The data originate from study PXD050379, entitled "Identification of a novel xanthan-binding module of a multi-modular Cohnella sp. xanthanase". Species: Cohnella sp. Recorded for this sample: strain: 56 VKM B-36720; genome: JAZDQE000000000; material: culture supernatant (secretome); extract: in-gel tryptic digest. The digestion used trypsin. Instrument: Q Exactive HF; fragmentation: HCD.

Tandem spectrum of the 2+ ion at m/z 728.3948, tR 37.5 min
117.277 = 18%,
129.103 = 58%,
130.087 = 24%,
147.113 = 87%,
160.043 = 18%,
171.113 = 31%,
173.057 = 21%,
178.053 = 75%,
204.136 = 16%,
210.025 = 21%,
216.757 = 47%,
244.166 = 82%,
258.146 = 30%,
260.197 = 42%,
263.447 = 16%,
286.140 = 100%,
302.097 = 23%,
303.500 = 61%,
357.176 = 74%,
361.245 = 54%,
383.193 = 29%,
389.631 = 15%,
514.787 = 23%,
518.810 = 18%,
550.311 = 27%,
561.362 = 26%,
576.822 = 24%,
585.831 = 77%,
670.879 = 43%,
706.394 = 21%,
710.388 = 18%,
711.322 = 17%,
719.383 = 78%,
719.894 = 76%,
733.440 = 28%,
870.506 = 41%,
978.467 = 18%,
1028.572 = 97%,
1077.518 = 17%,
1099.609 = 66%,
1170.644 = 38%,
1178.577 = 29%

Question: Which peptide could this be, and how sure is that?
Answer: {"DGLAAGTHTATVTIK": "99%"}

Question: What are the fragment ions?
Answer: {"b3": 286.140, "y10": 1028.572, "y1": 147.113, "p-H2O 2+": 719.383, "y12 2+": 585.831, "p-NH3 2+": 719.894, "b4": 357.176, "y11": 1099.609, "y1-H2O": 129.103, "y3": 361.245, "y14 2+": 670.879, "y2": 260.197, "y8": 870.506, "y12": 1170.644, "int. GL": 171.113, "a3": 258.146, "b13-H2O": 1178.577, "y7": 733.440, "y11 2+": 550.311, "y5": 561.362, "y1-NH3": 130.087, "y12-H2O 2+": 576.822, "y10 2+": 514.787, "b2": 173.057, "b11-H2O": 978.467, "b12-H2O": 1077.518}

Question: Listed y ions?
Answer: y1, y2, y3, y5, y7, y8, y10, y11, y12 and y14.

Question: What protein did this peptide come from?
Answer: S-layer homology domain-containing protein (KB449_33190, A0ABT6TSL8, Cohnella hashimotonis), residues 1063 to 1077.